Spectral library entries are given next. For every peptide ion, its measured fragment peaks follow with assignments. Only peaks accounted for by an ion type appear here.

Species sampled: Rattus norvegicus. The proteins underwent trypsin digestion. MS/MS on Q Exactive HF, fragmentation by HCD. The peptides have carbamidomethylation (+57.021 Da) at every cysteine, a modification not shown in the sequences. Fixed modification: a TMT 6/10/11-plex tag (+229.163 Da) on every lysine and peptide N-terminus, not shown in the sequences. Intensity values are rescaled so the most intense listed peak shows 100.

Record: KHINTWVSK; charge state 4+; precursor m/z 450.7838
(110.072 100) = immonium H
(159.092 21) = immonium W
(230.171 21) = intact tag
(317.875 3) = b4 3+
(362.747 5) = b2 2+
(365.195 3) = internal HIN
(376.278 25) = y1
(419.288 5) = b3 2+
(463.308 41) = y2
(476.310 10) = b4 2+
(517.825 5) = b5-H2O 2+
(526.832 7) = b5 2+
(527.331 7) = b5 2+ M+1
(562.379 13) = y3
Probability correct: 99%